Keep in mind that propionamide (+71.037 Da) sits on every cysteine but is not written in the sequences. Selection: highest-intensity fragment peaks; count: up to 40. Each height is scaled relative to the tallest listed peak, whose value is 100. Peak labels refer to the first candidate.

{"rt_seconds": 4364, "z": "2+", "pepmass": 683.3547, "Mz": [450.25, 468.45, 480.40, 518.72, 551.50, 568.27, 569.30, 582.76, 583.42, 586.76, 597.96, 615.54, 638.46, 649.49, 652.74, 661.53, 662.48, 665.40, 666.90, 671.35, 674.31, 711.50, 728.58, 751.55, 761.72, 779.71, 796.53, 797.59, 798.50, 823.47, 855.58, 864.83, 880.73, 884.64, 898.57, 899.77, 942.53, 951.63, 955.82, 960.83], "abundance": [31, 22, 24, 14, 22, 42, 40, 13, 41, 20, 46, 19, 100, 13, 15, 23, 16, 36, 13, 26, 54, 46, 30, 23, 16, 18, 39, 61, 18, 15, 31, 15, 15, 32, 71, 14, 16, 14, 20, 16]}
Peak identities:
  468.45 y4
  638.46 y6 +GL
  751.55 y7 +I
  864.83 y8 +L
  951.63 y9 +S
  615.54 b6
  728.58 b7 +I
  898.57 b9 +GL
  955.82 b10 +G
  880.73 b9-H2O
  674.31 prec-H2O++
  899.77 b9 iso1
Call: VNNSSLIGLGYTQ
Confidence in the match: high, 95%
PTMs: none
Chemical formula: C59H96N16O21
Monoisotopic mass: 1364.6936 Da
Error: +0.9 ppm
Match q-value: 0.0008
Source protein: Non-selective voltage-gated ion channel VDAC1 (VDAC1, P21796)
Location: 237-249
Species: Homo sapiens
Observed mass: 1364.695 Da
Residues whose order the peaks leave open: V1-S4, G8-L9, Y11-Q13

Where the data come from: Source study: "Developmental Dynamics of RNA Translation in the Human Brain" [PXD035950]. Source organism: Homo sapiens. The sample: material: neurons. The proteins were cleaved with trypsin. Which instrument and fragmentation? LTQ Orbitrap Velos and CID. Fragment masses are of low resolution, good to about 0.5 m/z.